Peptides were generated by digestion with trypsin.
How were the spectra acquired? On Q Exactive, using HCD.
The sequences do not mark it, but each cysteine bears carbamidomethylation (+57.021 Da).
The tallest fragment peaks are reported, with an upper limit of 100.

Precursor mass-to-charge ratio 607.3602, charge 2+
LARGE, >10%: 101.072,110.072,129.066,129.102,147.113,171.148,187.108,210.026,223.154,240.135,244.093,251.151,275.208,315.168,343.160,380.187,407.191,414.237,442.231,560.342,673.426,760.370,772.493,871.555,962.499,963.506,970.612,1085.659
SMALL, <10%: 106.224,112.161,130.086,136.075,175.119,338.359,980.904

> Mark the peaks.
ion	m/z
a2	101.072
b2	129.066
y1-H2O	129.102
y1-NH3	130.086
y1	147.113
b3	244.093
y2	275.208
a4	315.168
b4	343.160
a5	414.237
b5	442.231
y5	560.342
y6	673.426
y7	772.493
y8	871.555
y10	1085.659

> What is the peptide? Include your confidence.
GADVVVLGVEKK (0.99)

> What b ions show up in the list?
b2, b3, b4 and b5.

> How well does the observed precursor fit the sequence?
m/z (calc) = 607.3612; error = -1.6 ppm.

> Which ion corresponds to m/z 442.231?
For m/z 442.231, the assignment is b5: the first 5 residues (GADVV), charge 1+.

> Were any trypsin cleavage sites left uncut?
Yes, 1; the enzyme did not cut after K11.